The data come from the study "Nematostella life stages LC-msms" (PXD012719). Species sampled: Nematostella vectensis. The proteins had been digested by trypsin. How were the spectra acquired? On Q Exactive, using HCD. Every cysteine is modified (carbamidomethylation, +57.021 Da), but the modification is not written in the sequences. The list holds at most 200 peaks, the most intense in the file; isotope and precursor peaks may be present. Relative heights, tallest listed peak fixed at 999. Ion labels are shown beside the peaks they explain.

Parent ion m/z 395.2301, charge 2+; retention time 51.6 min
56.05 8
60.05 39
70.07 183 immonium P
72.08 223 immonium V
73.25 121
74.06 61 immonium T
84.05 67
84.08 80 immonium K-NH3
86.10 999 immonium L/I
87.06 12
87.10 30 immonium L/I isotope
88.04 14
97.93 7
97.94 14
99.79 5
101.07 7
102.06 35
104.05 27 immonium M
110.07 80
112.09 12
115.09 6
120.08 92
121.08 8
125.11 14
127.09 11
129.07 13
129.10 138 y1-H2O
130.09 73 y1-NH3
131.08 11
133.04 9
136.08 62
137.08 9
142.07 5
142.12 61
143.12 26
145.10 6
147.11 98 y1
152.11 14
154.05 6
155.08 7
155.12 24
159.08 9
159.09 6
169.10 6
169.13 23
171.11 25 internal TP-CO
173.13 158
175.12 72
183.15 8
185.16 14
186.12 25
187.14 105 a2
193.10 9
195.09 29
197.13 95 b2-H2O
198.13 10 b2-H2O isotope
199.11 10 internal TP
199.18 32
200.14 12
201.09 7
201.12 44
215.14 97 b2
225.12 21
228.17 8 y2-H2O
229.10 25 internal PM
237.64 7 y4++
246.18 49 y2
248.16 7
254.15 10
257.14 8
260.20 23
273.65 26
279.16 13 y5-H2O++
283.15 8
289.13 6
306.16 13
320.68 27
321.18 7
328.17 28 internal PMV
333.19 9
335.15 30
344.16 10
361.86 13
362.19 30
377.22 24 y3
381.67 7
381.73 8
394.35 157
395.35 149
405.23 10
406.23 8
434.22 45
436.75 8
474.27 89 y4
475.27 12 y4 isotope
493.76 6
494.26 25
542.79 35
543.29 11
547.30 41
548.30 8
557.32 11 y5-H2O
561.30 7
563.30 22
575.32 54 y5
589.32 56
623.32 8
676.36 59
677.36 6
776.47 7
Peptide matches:
1. LTTPMVK	99%
PTMs: none; Chemical formula: C35H64N8O10S; Calculated mass: 788.4466 Da; Mass error: -1.2 ppm; Intensity explained: 54%; Cleavages seen: 5 of 6; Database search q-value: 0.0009; Organism: Nematostella vectensis; Precursor neutral mass: 788.446 Da; Residues the ladder does not order: L1-T2